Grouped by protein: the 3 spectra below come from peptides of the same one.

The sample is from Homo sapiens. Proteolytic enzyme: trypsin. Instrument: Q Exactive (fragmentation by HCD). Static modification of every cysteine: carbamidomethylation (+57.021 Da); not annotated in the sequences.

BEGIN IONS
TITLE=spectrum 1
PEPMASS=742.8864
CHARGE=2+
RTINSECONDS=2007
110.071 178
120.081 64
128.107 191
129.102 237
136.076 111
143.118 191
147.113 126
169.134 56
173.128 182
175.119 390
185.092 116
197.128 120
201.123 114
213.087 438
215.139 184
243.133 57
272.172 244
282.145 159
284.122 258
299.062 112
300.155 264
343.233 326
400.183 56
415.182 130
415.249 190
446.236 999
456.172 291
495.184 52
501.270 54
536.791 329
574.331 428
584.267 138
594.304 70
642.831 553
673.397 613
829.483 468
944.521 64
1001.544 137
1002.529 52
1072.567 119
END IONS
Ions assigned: 175.119: y1 +R, 446.236: y4 +PSS, 574.331: y5 +K, 673.397: y6 +V, 829.483: y8 +GV, 415.249: y8++, 944.521: y9 +D, 1001.544: y10 +G, 501.270: y10++, 1072.567: y11 +A, 536.791: y11++, 594.304: y12++ +D, 642.831: y13++ +P, 201.123: b2 +VT, 173.128: a2, 185.092: int(PS), 213.087: int(PD), 284.122: int(PDA), 456.172: int(PDAGD)
Top candidate: VTPDAGDGVVKPSSR, 99%

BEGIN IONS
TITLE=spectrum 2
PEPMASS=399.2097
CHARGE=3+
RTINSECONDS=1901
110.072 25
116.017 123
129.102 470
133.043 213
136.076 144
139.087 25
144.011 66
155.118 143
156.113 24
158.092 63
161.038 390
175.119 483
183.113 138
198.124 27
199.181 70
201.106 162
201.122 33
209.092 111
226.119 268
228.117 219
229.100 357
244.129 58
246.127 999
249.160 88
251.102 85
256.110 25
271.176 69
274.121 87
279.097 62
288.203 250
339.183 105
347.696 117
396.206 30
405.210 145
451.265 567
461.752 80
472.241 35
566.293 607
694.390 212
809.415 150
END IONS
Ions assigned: 175.119: y1 +R, 288.203: y2 +L, 451.265: y3 +Y, 566.293: y4 +D, 694.390: y5 +K, 347.696: y5++, 809.415: y6 +D, 405.210: y6++, 461.752: y7++ +L, 274.121: b2 +CI, 158.092: y1-NH3, 271.176: y2-NH3, 339.183: y5-NH3++, 396.206: y6-H2O++, 256.110: b2-H2O, 133.043: a1, 246.127: a2, 244.129: int(DK), 251.102: int(DY-CO), 279.097: int(DY), 472.241: int(LDKD), 136.076: imm. Y
Top candidate: CILDKDYLR, 99%

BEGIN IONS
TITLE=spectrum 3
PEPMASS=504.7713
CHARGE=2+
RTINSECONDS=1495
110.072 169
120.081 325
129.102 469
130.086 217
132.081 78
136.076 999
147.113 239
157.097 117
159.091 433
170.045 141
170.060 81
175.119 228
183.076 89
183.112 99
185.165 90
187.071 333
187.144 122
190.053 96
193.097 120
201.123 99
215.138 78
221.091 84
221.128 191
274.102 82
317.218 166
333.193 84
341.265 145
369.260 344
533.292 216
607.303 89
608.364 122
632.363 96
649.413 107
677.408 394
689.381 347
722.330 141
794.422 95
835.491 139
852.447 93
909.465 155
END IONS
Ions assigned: 147.113: y1 +K, 317.218: y3 +GL, 533.292: y5 +SE, 632.363: y6 +V, 689.381: y7 +G, 852.447: y8 +Y, 909.465: y9 +G, 157.097: b2 +VG, 130.086: y1-NH3, 129.102: a2, 187.071: int(EG), 193.097: int(GY-CO), 221.091: int(GY), 274.102: int(SEG), 136.076: imm. Y
Top candidate: VGYGVSEGLK, 99%

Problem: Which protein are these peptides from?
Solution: DNA repair protein RAD52 homolog (RAD52, P43351).

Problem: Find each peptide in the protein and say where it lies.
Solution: VGYGVSEGLK (124-133), CILDKDYLR (165-173), VTPDAGDGVVKPSSR (334-348).

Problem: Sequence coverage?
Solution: They account for 34 of the protein's 418 residues (8%).